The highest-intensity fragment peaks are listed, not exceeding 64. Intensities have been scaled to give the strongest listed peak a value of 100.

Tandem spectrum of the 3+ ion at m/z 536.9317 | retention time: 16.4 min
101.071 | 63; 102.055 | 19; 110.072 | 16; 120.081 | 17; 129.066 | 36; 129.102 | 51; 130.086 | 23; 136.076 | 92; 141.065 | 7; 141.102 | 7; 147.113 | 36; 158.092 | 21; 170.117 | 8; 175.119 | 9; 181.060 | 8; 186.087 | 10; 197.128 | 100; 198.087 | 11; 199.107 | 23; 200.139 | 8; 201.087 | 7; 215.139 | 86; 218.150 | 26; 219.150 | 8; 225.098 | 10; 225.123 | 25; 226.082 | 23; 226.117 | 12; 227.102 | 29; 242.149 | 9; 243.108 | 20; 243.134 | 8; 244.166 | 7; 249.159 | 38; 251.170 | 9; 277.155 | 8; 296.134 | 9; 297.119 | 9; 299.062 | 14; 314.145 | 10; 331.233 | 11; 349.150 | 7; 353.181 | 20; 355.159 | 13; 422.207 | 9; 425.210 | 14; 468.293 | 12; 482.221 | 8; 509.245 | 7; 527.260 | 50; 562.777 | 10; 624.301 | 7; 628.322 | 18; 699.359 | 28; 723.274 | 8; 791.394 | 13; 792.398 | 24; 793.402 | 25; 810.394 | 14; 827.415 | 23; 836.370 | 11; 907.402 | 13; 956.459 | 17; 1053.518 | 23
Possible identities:
- EIQNAPEQAC(cam)HLAK (confidence 0.99)
Precursor error: +0.4 ppm
Intensity explained: 47%
Bond coverage: 11 of 13
Source protein: 14-3-3 protein gamma (YWHAG, P61981)
Position in protein: 185-198
Protein's organism: Homo sapiens
Order not shown by the fragments: E1-I2, Q3-N4
Fragment annotation: immonium Q (101.071); a1 (102.055); immonium H (110.072); y1-H2O (129.102); y1-NH3 (130.086); y1 (147.113); y2-H2O (200.139); a2 (215.139); y2 (218.150); b2-H2O (225.123); b2 (243.134); int. QNA (314.145); y3 (331.233); b3-H2O (353.181); int. PEQ (355.159); y4 (468.293); int. AC(cam)HL (482.221); y9^2 (527.260); y10^2 (562.777); y5 (628.322); y6 (699.359); y7-NH3 (810.394); y7 (827.415); y8 (956.459); y9 (1053.518)

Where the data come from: The sample comes from Homo sapiens. Conditions of this sample: run type: fraction series; material: post-mortem brain tissue; clinical group: dementia; fraction: ERLIC fraction 06. Ion dissociation was performed by HCD.